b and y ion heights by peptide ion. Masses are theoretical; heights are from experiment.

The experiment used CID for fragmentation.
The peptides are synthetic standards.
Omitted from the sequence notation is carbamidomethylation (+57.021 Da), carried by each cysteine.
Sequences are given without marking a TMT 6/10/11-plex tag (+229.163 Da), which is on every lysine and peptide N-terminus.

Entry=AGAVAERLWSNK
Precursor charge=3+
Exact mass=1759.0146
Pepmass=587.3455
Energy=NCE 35
1. 876.514 <333> "y5+"
2. 763.430 <458> "y4+"
3. 730.415 <833> "y11++"
4. 728.414 <458> "b6+"
5. 701.904 <375> "y10++"
6. 692.880 <375> "b11++"
7. 666.385 <250> "y9++"
8. 635.859 <42> "b10++"
9. 616.851 <166> "y8++"
10. 599.371 <291> "b5+"
11. 581.333 <458> "y7++"
12. 577.351 <749> "y3+"
13. 528.334 <416> "b4+"
14. 516.811 <999> "y6++"
15. 499.303 <125> "b8++"
16. 490.319 <375> "y2+"
17. 442.761 <375> "b7++"
18. 429.266 <333> "b3+"
19. 376.276 <291> "y1+"
20. 358.229 <83> "b2+"
21. 301.207 <125> "b1+"

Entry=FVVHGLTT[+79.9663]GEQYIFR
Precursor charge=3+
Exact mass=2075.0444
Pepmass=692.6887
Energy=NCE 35
1. 1194.519 <10> "y9+"
2. 1093.471 <10> "y8+"
3. 912.457 <100> "y7+"
4. 882.540 <20> "b6+"
5. 877.939 <20> "b13++"
6. 855.436 <20> "y6+"
7. 850.414 <20> "y14++"
8. 821.397 <40> "b12++"
9. 800.880 <10> "y13++"
10. 769.456 <20> "b5+"
11. 751.345 <10> "y12++"
12. 739.866 <20> "b11++"
13. 726.393 <70> "y5+"
14. 712.434 <50> "b4+"
15. 682.816 <20> "y11++"
16. 675.836 <70> "b10++"
17. 654.305 <999> "y10++"
18. 611.315 <20> "b9++"
19. 598.335 <160> "y4+"
20. 575.375 <80> "b3+"
21. 547.239 <20> "y8++"
22. 492.297 <30> "b7++"
23. 476.307 <20> "b2+"
24. 441.774 <70> "b6++"
25. 435.271 <10> "y3+"
26. 428.222 <60> "y6++"
27. 385.232 <160> "b5++"
28. 377.239 <20> "b1+"
29. 356.721 <40> "b4++"
30. 322.187 <20> "y2+"

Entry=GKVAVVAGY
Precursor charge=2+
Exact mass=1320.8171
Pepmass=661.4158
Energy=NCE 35
1. 1012.692 <40> "b6+"
2. 913.624 <90> "b5+"
3. 814.555 <40> "b4+"
4. 743.518 <20> "b3+"
5. 644.450 <20> "b2+"
6. 570.879 <549> "b8++"
7. 542.368 <939> "b7++"
8. 506.850 <999> "b6++"
9. 457.315 <739> "b5++"
10. 409.208 <10> "y4+"
11. 407.781 <300> "b4++"
12. 310.140 <10> "y3+"
13. 239.103 <10> "y2+"

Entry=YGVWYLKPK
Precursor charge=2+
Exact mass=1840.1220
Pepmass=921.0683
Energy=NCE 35
1. 1448.903 <150> "y8+"
2. 1391.881 <40> "y7+"
3. 1368.808 <959> "b7+"
4. 1292.813 <519> "y6+"
5. 1106.734 <350> "y5+"
6. 1011.550 <360> "b6+"
7. 943.670 <260> "y4+"
8. 898.466 <330> "b5+"
9. 830.586 <340> "y3+"
10. 735.403 <280> "b4+"
11. 733.434 <30> "b8++"
12. 724.955 <140> "y8++"
13. 696.444 <20> "y7++"
14. 684.908 <250> "b7++"
15. 646.910 <70> "y6++"
16. 553.871 <30> "y5++"
17. 549.323 <480> "b3+"
18. 473.328 <999> "y2+"
19. 472.339 <50> "y4++"
20. 450.255 <210> "b2+"
21. 393.234 <130> "b1+"
22. 376.276 <110> "y1+"

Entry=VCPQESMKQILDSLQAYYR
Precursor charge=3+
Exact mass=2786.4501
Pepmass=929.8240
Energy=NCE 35
1. 1659.896 <20> "b10+"
2. 1369.711 <70> "y11+"
3. 1307.177 <190> "b18++"
4. 1241.652 <110> "y10+"
5. 1230.117 <509> "y18++"
6. 1225.645 <100> "b17++"
7. 1150.101 <440> "y17++"
8. 1144.113 <220> "b16++"
9. 1128.568 <220> "y9+"
10. 1108.595 <220> "b15++"
11. 1101.575 <60> "y16++"
12. 1061.496 <40> "b7+"
13. 1044.565 <110> "b14++"
14. 1037.546 <50> "y15++"
15. 1015.484 <190> "y8+"
16. 988.023 <80> "b13++"
17. 973.024 <160> "y14++"
18. 944.507 <949> "b12++"
19. 900.457 <999> "y7+"
20. 886.994 <260> "b11++"
21. 863.988 <120> "y12++"
22. 843.423 <250> "b5+"
23. 830.452 <370> "b10++"
24. 813.425 <80> "y6+"
25. 773.910 <320> "b9++"
26. 714.381 <70> "b4+"
27. 709.880 <140> "b8++"
28. 700.341 <90> "y5+"
29. 586.322 <30> "b3+"
30. 572.283 <80> "y4+"
31. 501.246 <30> "y3+"
32. 489.269 <210> "b2+"
33. 338.182 <10> "y2+"
34. 329.239 <100> "b1+"

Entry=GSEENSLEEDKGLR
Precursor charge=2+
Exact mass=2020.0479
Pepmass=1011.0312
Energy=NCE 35
1. 1846.943 <90> "b13+"
2. 1734.871 <20> "y13+"
3. 1733.859 <20> "b12+"
4. 1676.838 <20> "b11+"
5. 1647.839 <10> "y12+"
6. 1518.796 <80> "y11+"
7. 1389.754 <150> "y10+"
8. 1319.580 <969> "b10+"
9. 1275.711 <70> "y9+"
10. 1204.553 <110> "b9+"
11. 1188.679 <60> "y8+"
12. 1075.510 <240> "b8+"
13. 946.468 <270> "b7+"
14. 923.975 <160> "b13++"
15. 867.433 <40> "b12++"
16. 833.384 <40> "b6+"
17. 817.509 <130> "y5+"
18. 759.902 <40> "y11++"
19. 746.352 <90> "b5+"
20. 702.482 <999> "y4+"
21. 695.380 <50> "y10++"
22. 632.309 <90> "b4+"
23. 503.266 <60> "b3+"
24. 374.224 <20> "b2+"
25. 345.224 <10> "y3+"